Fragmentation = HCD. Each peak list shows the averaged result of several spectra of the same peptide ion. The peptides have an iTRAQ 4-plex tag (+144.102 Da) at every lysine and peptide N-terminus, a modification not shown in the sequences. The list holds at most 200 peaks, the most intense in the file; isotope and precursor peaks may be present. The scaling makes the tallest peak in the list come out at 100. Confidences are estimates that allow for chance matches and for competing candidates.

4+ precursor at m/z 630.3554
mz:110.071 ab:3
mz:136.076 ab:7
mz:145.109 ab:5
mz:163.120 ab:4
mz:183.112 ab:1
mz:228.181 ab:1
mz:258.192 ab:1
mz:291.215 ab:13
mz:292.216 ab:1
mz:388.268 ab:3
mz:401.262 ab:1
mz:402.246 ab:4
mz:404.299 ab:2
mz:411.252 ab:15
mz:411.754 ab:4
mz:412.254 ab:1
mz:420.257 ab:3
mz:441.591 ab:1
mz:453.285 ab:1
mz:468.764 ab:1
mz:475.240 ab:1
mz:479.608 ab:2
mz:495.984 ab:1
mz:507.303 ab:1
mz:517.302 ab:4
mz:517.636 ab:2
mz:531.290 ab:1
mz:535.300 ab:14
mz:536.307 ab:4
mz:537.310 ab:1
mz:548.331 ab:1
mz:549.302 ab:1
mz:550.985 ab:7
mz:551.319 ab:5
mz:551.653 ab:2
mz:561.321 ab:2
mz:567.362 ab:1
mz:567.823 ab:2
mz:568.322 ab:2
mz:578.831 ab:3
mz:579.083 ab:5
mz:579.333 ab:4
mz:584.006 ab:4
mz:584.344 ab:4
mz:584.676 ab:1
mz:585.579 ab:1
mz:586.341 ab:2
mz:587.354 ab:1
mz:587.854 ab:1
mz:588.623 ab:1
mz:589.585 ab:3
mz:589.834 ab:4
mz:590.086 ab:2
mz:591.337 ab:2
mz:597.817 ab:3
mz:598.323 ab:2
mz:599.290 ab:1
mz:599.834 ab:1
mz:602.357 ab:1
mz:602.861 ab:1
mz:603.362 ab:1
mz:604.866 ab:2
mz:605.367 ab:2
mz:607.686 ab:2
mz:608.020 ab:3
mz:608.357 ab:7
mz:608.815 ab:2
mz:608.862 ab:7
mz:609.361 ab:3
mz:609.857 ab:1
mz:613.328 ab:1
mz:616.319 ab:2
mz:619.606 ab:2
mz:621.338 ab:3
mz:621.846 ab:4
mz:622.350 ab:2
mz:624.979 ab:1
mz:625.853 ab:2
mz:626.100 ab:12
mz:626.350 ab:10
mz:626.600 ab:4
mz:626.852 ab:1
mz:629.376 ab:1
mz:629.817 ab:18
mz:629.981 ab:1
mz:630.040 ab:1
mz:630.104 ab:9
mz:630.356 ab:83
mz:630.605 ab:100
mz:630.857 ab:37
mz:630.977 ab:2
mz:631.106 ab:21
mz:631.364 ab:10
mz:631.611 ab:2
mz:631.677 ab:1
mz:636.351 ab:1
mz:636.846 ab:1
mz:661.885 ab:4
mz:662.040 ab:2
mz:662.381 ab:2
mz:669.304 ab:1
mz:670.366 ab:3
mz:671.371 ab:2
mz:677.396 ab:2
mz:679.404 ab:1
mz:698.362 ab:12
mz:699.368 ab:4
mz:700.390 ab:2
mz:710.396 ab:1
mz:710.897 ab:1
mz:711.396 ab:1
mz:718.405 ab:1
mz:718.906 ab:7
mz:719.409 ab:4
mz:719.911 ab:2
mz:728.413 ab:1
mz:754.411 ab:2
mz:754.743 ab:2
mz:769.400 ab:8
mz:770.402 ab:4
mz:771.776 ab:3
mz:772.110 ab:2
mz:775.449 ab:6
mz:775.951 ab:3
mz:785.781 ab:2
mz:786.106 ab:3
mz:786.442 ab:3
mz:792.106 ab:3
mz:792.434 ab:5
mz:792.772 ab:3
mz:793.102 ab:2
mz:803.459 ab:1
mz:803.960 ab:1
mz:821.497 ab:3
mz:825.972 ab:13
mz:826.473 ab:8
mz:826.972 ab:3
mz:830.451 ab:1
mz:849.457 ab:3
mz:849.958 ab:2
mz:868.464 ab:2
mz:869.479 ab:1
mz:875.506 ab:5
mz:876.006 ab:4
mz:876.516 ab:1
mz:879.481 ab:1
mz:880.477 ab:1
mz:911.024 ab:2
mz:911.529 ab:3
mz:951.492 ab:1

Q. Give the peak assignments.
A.
291.215,y(1) +K
420.257,y(2) +E
549.302,y(3) +E
821.497,y(4) +K
411.252,y(4)²⁺
468.764,y(5)²⁺ +D
604.866,y(6)²⁺ +K
661.885,y(7)²⁺ +N
441.591,y(7)³⁺
718.906,y(8)²⁺ +N
479.608,y(8)³⁺
775.449,y(9)²⁺ +L
517.302,y(9)³⁺
825.972,y(10)²⁺ +T
550.985,y(10)³⁺
875.506,y(11)²⁺ +V
584.006,y(11)³⁺
911.024,y(12)²⁺ +A
607.686,y(12)³⁺
662.040,y(13)³⁺ +Y
754.411,y(15)³⁺ +YN
258.192,b(1) +I
535.300,b(3) +YN
698.362,b(4) +Y
769.400,b(5) +A
868.464,b(6) +V
849.457,b(12)²⁺
700.390,b(14)³⁺ +KE
402.246,y(2)-H2O
531.290,y(3)-H2O
710.396,y(8)-NH3²⁺
507.303,a(3)
670.366,a(4)
625.853,parent-H2O⁴⁺
626.100,parent-NH3⁴⁺
630.356,parent⁴⁺
616.319,NNKD internal
136.076,immonium Y
145.109,whole tag
292.216,y(1) M+1
411.754,y(4)²⁺ M+1
412.254,y(4)²⁺ M+2
517.636,y(9)³⁺ M+1
536.307,b(3) M+1
537.310,b(3) M+2
551.319,y(10)³⁺ M+1
551.653,y(10)³⁺ M+2
584.344,y(11)³⁺ M+1
584.676,y(11)³⁺ M+2
605.367,y(6)²⁺ M+1
608.020,y(12)³⁺ M+1
626.350,parent-NH3⁴⁺ M+1
626.600,parent-NH3⁴⁺ M+2
626.852,parent-NH3⁴⁺ M+3
630.605,parent⁴⁺ M+1
630.857,parent⁴⁺ M+2
631.106,parent⁴⁺ M+3
662.381,y(13)³⁺ M+1
671.371,a(4) M+1
699.368,b(4) M+1
710.897,y(8)-NH3²⁺ M+1
711.396,y(8)-NH3²⁺ M+2
719.409,y(8)²⁺ M+1
719.911,y(8)²⁺ M+2
754.743,y(15)³⁺ M+1
770.402,b(5) M+1
775.951,y(9)²⁺ M+1
826.473,y(10)²⁺ M+1
826.972,y(10)²⁺ M+2
849.958,b(12)²⁺ M+1
869.479,b(6) M+1
876.006,y(11)²⁺ M+1
876.516,y(11)²⁺ M+2
911.529,y(12)²⁺ M+1

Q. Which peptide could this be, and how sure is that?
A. IYNYAVTLNNKDKEEK
How sure: 0.99
Next best: n/a

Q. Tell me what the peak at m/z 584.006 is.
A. m/z 584.006 is assigned as y(11)³⁺, that is, the last 11 residues (VTLNNKDKEEK), charge 3+.